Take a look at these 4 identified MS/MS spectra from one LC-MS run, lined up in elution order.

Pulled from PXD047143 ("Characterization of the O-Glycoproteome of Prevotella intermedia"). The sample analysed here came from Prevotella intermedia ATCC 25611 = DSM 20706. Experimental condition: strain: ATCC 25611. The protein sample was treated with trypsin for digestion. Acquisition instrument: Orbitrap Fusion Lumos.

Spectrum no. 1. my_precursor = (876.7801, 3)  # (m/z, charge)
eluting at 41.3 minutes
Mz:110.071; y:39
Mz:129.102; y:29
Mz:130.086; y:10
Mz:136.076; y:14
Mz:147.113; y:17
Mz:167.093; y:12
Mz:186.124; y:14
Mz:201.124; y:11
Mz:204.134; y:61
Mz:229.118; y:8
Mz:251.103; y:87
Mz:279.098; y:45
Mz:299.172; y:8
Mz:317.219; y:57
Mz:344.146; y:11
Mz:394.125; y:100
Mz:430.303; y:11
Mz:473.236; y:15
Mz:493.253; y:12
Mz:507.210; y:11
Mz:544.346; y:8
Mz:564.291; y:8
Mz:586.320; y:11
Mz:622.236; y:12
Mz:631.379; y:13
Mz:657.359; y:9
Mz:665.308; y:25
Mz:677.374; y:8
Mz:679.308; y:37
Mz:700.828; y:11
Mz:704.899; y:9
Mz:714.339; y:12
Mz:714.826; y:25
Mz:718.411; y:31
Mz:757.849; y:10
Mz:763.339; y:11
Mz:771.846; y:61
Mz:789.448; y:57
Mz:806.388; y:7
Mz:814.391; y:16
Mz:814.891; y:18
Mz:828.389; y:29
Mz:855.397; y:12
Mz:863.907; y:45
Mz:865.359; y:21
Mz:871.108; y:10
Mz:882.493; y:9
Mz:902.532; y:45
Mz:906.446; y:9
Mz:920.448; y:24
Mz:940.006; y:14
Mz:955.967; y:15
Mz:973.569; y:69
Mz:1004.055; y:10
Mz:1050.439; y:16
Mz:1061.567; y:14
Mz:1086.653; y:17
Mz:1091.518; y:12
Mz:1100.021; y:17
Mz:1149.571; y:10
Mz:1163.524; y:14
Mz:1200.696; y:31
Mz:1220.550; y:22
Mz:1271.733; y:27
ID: DYDLDKDGQIGHANIAIASSNILGK - 99%
Peak assignments:
Mz:110.071; y:39; id:imm. H
Mz:129.102; y:29; id:y1-H2O+
Mz:130.086; y:10; id:y1-NH3+
Mz:136.076; y:14; id:imm. Y
Mz:147.113; y:17; id:y1+
Mz:167.093; y:12; id:unknown
Mz:186.124; y:14; id:y2-H2O+
Mz:201.124; y:11; id:int. DL-CO
Mz:204.134; y:61; id:y2+
Mz:229.118; y:8; id:int. DL
Mz:251.103; y:87; id:a2+
Mz:279.098; y:45; id:b2+
Mz:299.172; y:8; id:int. GQI
Mz:317.219; y:57; id:y3+
Mz:344.146; y:11; id:int. DLD
Mz:394.125; y:100; id:b3+
Mz:430.303; y:11; id:y4+
Mz:473.236; y:15; id:unknown
Mz:493.253; y:12; id:unknown
Mz:507.210; y:11; id:b4+
Mz:544.346; y:8; id:y5+
Mz:564.291; y:8; id:unknown
Mz:586.320; y:11; id:unknown
Mz:622.236; y:12; id:b5+
Mz:631.379; y:13; id:y6+
Mz:657.359; y:9; id:unknown
Mz:665.308; y:25; id:unknown
Mz:677.374; y:8; id:unknown
Mz:679.308; y:37; id:b12++
Mz:700.828; y:11; id:unknown
Mz:704.899; y:9; id:y14++
Mz:714.339; y:12; id:unknown
Mz:714.826; y:25; id:b13++
Mz:718.411; y:31; id:y7+
Mz:757.849; y:10; id:unknown
Mz:763.339; y:11; id:b14-NH3++
Mz:771.846; y:61; id:b14++
Mz:789.448; y:57; id:y8+
Mz:806.388; y:7; id:unknown
Mz:814.391; y:16; id:unknown
Mz:814.891; y:18; id:unknown
Mz:828.389; y:29; id:b15++
Mz:855.397; y:12; id:b16-NH3++
Mz:863.907; y:45; id:b16++
Mz:865.359; y:21; id:b7+
Mz:871.108; y:10; id:prec-NH3+++
Mz:882.493; y:9; id:y18++
Mz:902.532; y:45; id:y9+
Mz:906.446; y:9; id:unknown
Mz:920.448; y:24; id:b17++
Mz:940.006; y:14; id:y19++
Mz:955.967; y:15; id:b18++
Mz:973.569; y:69; id:y10+
Mz:1004.055; y:10; id:y20++
Mz:1050.439; y:16; id:b9+
Mz:1061.567; y:14; id:y21++
Mz:1086.653; y:17; id:y11+
Mz:1091.518; y:12; id:b21-NH3++
Mz:1100.021; y:17; id:b21++
Mz:1149.571; y:10; id:unknown
Mz:1163.524; y:14; id:b10+
Mz:1200.696; y:31; id:y12+
Mz:1220.550; y:22; id:b11+
Mz:1271.733; y:27; id:y13+

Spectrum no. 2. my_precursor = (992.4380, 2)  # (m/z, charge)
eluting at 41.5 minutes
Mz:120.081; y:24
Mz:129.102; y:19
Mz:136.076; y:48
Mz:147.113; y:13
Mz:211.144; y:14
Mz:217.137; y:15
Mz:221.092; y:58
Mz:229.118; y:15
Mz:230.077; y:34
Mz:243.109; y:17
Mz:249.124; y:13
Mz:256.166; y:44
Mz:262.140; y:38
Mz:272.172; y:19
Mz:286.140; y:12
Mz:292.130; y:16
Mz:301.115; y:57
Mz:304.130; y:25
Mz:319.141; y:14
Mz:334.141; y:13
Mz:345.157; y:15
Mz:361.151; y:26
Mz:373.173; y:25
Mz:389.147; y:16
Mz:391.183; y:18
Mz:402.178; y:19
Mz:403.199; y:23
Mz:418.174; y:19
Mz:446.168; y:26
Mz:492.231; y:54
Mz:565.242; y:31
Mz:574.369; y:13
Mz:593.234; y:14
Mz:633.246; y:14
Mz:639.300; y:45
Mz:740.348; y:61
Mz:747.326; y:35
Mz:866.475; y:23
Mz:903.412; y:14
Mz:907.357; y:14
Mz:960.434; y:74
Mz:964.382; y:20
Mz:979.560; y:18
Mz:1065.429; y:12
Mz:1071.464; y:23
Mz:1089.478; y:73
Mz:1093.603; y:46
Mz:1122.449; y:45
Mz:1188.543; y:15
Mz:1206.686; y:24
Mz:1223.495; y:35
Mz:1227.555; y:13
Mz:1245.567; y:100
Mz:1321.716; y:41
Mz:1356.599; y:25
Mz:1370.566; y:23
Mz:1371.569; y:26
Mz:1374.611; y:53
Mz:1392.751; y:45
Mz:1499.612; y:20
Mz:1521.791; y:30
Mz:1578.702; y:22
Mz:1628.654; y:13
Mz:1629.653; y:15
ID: YGANGFEGVEGYTFTEDK - 99%
Peak assignments:
Mz:120.081; y:24; id:imm. F
Mz:129.102; y:19; id:y1-H2O+
Mz:136.076; y:48; id:imm. Y
Mz:147.113; y:13; id:y1+
Mz:211.144; y:14; id:unknown
Mz:217.137; y:15; id:unknown
Mz:221.092; y:58; id:b2+
Mz:229.118; y:15; id:int. VE
Mz:230.077; y:34; id:unknown
Mz:243.109; y:17; id:int. GAN
Mz:249.124; y:13; id:int. TF
Mz:256.166; y:44; id:unknown
Mz:262.140; y:38; id:y2+
Mz:272.172; y:19; id:unknown
Mz:286.140; y:12; id:int. EGV
Mz:292.130; y:16; id:b3+
Mz:301.115; y:57; id:unknown
Mz:304.130; y:25; id:unknown
Mz:319.141; y:14; id:int. NGF
Mz:334.141; y:13; id:int. GFE
Mz:345.157; y:15; id:unknown
Mz:361.151; y:26; id:unknown
Mz:373.173; y:25; id:y3-H2O+
Mz:389.147; y:16; id:b4-NH3+
Mz:391.183; y:18; id:y3+
Mz:402.178; y:19; id:unknown
Mz:403.199; y:23; id:unknown
Mz:418.174; y:19; id:unknown
Mz:446.168; y:26; id:b5-NH3+
Mz:492.231; y:54; id:y4+
Mz:565.242; y:31; id:unknown
Mz:574.369; y:13; id:unknown
Mz:593.234; y:14; id:b6-NH3+
Mz:633.246; y:14; id:unknown
Mz:639.300; y:45; id:y5+
Mz:740.348; y:61; id:y6+
Mz:747.326; y:35; id:unknown
Mz:866.475; y:23; id:unknown
Mz:903.412; y:14; id:y7+
Mz:907.357; y:14; id:unknown
Mz:960.434; y:74; id:y8+
Mz:964.382; y:20; id:unknown
Mz:979.560; y:18; id:unknown
Mz:1065.429; y:12; id:unknown
Mz:1071.464; y:23; id:y9-H2O+
Mz:1089.478; y:73; id:y9+
Mz:1093.603; y:46; id:unknown
Mz:1122.449; y:45; id:unknown
Mz:1188.543; y:15; id:y10+
Mz:1206.686; y:24; id:unknown
Mz:1223.495; y:35; id:unknown
Mz:1227.555; y:13; id:y11-H2O+
Mz:1245.567; y:100; id:y11+
Mz:1321.716; y:41; id:unknown
Mz:1356.599; y:25; id:y12-H2O+
Mz:1370.566; y:23; id:unknown
Mz:1371.569; y:26; id:unknown
Mz:1374.611; y:53; id:y12+
Mz:1392.751; y:45; id:unknown
Mz:1499.612; y:20; id:unknown
Mz:1521.791; y:30; id:unknown
Mz:1578.702; y:22; id:y14+
Mz:1628.654; y:13; id:unknown
Mz:1629.653; y:15; id:unknown

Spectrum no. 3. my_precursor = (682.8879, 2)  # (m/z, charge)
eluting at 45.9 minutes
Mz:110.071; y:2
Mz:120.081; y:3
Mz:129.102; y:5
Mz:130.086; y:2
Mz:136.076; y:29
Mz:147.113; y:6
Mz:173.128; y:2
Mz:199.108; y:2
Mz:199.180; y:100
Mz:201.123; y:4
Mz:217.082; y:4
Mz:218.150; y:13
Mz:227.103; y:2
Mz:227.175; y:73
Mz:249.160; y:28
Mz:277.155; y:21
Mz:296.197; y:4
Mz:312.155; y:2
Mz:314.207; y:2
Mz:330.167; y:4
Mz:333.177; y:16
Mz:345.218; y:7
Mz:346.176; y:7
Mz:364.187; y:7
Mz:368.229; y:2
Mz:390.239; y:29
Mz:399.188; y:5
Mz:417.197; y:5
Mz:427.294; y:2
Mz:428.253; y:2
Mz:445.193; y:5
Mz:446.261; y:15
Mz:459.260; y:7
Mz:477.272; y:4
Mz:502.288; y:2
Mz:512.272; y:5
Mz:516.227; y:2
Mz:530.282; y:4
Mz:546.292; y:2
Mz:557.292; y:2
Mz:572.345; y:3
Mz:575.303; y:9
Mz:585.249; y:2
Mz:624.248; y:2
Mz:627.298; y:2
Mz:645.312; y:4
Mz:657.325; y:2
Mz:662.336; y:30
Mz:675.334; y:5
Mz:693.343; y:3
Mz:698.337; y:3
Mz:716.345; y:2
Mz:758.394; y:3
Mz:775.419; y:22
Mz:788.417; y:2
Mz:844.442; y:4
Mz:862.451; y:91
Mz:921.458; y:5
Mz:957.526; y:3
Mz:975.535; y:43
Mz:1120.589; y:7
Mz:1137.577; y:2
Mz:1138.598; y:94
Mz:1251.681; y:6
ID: IIYLSLSEIDAK - 99%
Peak assignments:
Mz:110.071; y:2; id:unknown
Mz:120.081; y:3; id:unknown
Mz:129.102; y:5; id:y1-H2O+
Mz:130.086; y:2; id:y1-NH3+
Mz:136.076; y:29; id:imm. Y
Mz:147.113; y:6; id:y1+
Mz:173.128; y:2; id:unknown
Mz:199.108; y:2; id:unknown
Mz:199.180; y:100; id:a2+
Mz:201.123; y:4; id:y2-NH3+
Mz:217.082; y:4; id:int. SE
Mz:218.150; y:13; id:y2+
Mz:227.103; y:2; id:unknown
Mz:227.175; y:73; id:b2+
Mz:249.160; y:28; id:int. IY-CO
Mz:277.155; y:21; id:int. IY
Mz:296.197; y:4; id:int. LSL-H2O
Mz:312.155; y:2; id:int. LSE-H2O
Mz:314.207; y:2; id:int. LSL
Mz:330.167; y:4; id:int. LSE
Mz:333.177; y:16; id:y3+
Mz:345.218; y:7; id:unknown
Mz:346.176; y:7; id:int. YLS-H2O
Mz:364.187; y:7; id:int. YLS
Mz:368.229; y:2; id:unknown
Mz:390.239; y:29; id:b3+
Mz:399.188; y:5; id:unknown
Mz:417.197; y:5; id:int. SLSE
Mz:427.294; y:2; id:unknown
Mz:428.253; y:2; id:y4-H2O+
Mz:445.193; y:5; id:int. SEID
Mz:446.261; y:15; id:y4+
Mz:459.260; y:7; id:unknown
Mz:477.272; y:4; id:int. IYLS
Mz:502.288; y:2; id:unknown
Mz:512.272; y:5; id:unknown
Mz:516.227; y:2; id:unknown
Mz:530.282; y:4; id:unknown
Mz:546.292; y:2; id:unknown
Mz:557.292; y:2; id:y5-H2O+
Mz:572.345; y:3; id:b5-H2O+
Mz:575.303; y:9; id:y5+
Mz:585.249; y:2; id:unknown
Mz:624.248; y:2; id:unknown
Mz:627.298; y:2; id:unknown
Mz:645.312; y:4; id:y6-NH3+
Mz:657.325; y:2; id:unknown
Mz:662.336; y:30; id:y6+
Mz:675.334; y:5; id:unknown
Mz:693.343; y:3; id:unknown
Mz:698.337; y:3; id:unknown
Mz:716.345; y:2; id:unknown
Mz:758.394; y:3; id:y7-NH3+
Mz:775.419; y:22; id:y7+
Mz:788.417; y:2; id:unknown
Mz:844.442; y:4; id:y8-H2O+
Mz:862.451; y:91; id:y8+
Mz:921.458; y:5; id:unknown
Mz:957.526; y:3; id:y9-H2O+
Mz:975.535; y:43; id:y9+
Mz:1120.589; y:7; id:y10-H2O+
Mz:1137.577; y:2; id:unknown
Mz:1138.598; y:94; id:y10+
Mz:1251.681; y:6; id:y11+

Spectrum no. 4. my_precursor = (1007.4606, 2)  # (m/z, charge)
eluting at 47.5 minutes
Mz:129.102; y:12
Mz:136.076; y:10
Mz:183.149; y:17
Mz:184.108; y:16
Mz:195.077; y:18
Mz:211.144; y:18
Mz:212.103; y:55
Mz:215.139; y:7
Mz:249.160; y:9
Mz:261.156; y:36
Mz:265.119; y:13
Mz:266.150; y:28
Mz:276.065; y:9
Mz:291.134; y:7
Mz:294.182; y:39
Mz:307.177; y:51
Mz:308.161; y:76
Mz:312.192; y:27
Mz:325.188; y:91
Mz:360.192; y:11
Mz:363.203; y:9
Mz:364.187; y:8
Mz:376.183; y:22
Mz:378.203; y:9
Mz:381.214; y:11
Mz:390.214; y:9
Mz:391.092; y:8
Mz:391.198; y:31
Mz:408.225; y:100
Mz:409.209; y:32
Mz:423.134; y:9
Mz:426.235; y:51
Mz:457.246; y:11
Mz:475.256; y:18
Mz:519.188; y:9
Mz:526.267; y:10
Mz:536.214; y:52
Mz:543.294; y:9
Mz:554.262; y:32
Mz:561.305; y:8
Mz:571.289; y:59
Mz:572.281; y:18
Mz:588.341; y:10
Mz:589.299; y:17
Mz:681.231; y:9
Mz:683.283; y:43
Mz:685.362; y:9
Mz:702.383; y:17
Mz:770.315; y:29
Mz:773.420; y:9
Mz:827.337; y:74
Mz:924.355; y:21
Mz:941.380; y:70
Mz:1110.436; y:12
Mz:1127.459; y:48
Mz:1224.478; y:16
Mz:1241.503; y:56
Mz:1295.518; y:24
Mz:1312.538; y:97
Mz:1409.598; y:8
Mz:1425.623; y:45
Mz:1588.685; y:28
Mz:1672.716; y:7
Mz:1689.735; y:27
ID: NPLTYIANWNGSFC(cam)DNK - 99%
Peak assignments:
Mz:129.102; y:12; id:y1-H2O+
Mz:136.076; y:10; id:imm. Y
Mz:183.149; y:17; id:int. PL-CO
Mz:184.108; y:16; id:a2+
Mz:195.077; y:18; id:b2-NH3+
Mz:211.144; y:18; id:int. PL
Mz:212.103; y:55; id:b2+
Mz:215.139; y:7; id:int. LT
Mz:249.160; y:9; id:unknown
Mz:261.156; y:36; id:y2+
Mz:265.119; y:13; id:int. TY
Mz:266.150; y:28; id:unknown
Mz:276.065; y:9; id:int. C(cam)D
Mz:291.134; y:7; id:unknown
Mz:294.182; y:39; id:int. PLT-H2O
Mz:307.177; y:51; id:b3-H2O+
Mz:308.161; y:76; id:b3-NH3+
Mz:312.192; y:27; id:int. PLT
Mz:325.188; y:91; id:b3+
Mz:360.192; y:11; id:int. LTY-H2O
Mz:363.203; y:9; id:unknown
Mz:364.187; y:8; id:unknown
Mz:376.183; y:22; id:y3+
Mz:378.203; y:9; id:int. LTY
Mz:381.214; y:11; id:unknown
Mz:390.214; y:9; id:unknown
Mz:391.092; y:8; id:unknown
Mz:391.198; y:31; id:unknown
Mz:408.225; y:100; id:b4-H2O+
Mz:409.209; y:32; id:b4-NH3+
Mz:423.134; y:9; id:int. FC(cam)D
Mz:426.235; y:51; id:b4+
Mz:457.246; y:11; id:unknown
Mz:475.256; y:18; id:int. PLTY
Mz:519.188; y:9; id:y4-NH3+
Mz:526.267; y:10; id:unknown
Mz:536.214; y:52; id:y4+
Mz:543.294; y:9; id:unknown
Mz:554.262; y:32; id:unknown
Mz:561.305; y:8; id:a5+
Mz:571.289; y:59; id:b5-H2O+
Mz:572.281; y:18; id:unknown
Mz:588.341; y:10; id:int. PLTYI
Mz:589.299; y:17; id:b5+
Mz:681.231; y:9; id:unknown
Mz:683.283; y:43; id:y5+
Mz:685.362; y:9; id:b6-NH3+
Mz:702.383; y:17; id:b6+
Mz:770.315; y:29; id:y6+
Mz:773.420; y:9; id:b7+
Mz:827.337; y:74; id:y7+
Mz:924.355; y:21; id:y8-NH3+
Mz:941.380; y:70; id:y8+
Mz:1110.436; y:12; id:y9-NH3+
Mz:1127.459; y:48; id:y9+
Mz:1224.478; y:16; id:y10-NH3+
Mz:1241.503; y:56; id:y10+
Mz:1295.518; y:24; id:y11-NH3+
Mz:1312.538; y:97; id:y11+
Mz:1409.598; y:8; id:unknown
Mz:1425.623; y:45; id:y12+
Mz:1588.685; y:28; id:y13+
Mz:1672.716; y:7; id:y14-NH3+
Mz:1689.735; y:27; id:y14+